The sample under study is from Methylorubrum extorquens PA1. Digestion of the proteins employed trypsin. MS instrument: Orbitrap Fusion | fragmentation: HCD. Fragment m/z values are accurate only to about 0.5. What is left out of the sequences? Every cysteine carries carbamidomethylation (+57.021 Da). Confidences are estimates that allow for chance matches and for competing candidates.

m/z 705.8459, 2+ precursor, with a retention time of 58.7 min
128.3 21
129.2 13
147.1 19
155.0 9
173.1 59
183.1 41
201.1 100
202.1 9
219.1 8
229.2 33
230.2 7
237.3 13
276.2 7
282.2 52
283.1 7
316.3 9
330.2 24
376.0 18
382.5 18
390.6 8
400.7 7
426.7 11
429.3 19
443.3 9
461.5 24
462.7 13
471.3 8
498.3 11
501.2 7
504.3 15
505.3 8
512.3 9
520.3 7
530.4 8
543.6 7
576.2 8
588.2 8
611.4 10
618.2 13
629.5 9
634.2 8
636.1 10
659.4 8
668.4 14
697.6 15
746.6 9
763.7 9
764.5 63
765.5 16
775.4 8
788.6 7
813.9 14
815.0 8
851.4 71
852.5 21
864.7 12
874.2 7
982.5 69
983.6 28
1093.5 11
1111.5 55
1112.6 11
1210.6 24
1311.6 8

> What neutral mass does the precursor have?
Using (m/z − 1.00728) × 2, the mass is 1409.677 Da.

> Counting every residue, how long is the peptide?
It contains 12 residues.

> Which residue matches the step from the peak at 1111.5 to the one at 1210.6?
Delta = 99.1; match: valine (V) (residue mass 99.1).

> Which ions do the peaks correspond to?
147.1 y(1); 276.2 y(2); 504.3 y(4); 764.5 y(6); 851.4 y(7); 426.7 y(7)++; 982.5 y(8); 1111.5 y(9); 1210.6 y(10); 1311.6 y(11); 201.1 b(2); 429.3 b(4); 1093.5 y(9)-H2O; 183.1 b(2)-H2O; 282.2 b(3)-H2O; 173.1 a(2); 765.5 y(6) isotope; 852.5 y(7) isotope; 983.6 y(8) isotope; 1112.6 y(9) isotope

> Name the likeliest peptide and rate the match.
VTVEMSPYDLEK
Confidence: 0.99

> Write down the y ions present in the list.
y1, y2, y4, y6, y7, y8, y9, y10 and y11.

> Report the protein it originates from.
Translation initiation factor IF-1 (infA, A0A1S1P2X5), residues 53 to 64.